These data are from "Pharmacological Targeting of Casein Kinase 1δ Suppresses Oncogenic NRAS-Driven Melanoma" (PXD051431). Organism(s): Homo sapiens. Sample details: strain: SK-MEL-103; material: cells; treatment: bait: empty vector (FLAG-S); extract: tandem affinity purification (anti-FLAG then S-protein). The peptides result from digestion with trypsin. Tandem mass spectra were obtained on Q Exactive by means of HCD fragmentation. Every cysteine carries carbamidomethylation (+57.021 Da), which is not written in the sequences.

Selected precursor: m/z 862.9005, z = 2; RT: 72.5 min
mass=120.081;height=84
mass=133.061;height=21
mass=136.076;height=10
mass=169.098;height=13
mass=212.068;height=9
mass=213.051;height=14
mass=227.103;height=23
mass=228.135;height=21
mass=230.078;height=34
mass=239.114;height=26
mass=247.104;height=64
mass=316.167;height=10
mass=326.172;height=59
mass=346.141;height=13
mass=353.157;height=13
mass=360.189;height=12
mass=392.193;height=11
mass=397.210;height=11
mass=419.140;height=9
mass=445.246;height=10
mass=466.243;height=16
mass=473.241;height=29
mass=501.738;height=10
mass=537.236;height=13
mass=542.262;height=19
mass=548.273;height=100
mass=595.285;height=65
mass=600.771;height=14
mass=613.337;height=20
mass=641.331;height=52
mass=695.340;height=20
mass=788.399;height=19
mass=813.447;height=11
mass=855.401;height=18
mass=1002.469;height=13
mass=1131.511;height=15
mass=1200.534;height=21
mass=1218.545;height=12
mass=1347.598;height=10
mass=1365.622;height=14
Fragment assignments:
ion	m/z
y1 +N	133.061
y2 +N	247.104
y3 +I	360.189
b2 +TH	239.114
b3 +N	353.157
b4 +L	466.243
b5 +E	595.285
b7 +PY	855.401
b8 +F	1002.469
b8²⁺	501.738
b9 +E	1131.511
b10 +S	1218.545
b11 +F	1365.622
y2-NH3	230.078
b10-H2O	1200.534
b10-H2O²⁺	600.771
b11-H2O	1347.598
int(EP)	227.103
int(NL)	228.135
int(EPYF)	537.236
F immonium	120.081
Y immonium	136.076
Likeliest peptide: THNLEPYFESFINN
Probability: 0.99
Formula: C79H109N19O25
Theoretical neutral mass: 1723.7842 Da
Error: +1.3 ppm
Explained intensity: 55%
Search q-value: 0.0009
From protein: Keratin, type II cytoskeletal 1 (KRT1, P04264)
Protein positions: 224-237
Observed mass: 1723.786 Da
Termini: one end was not made by the enzyme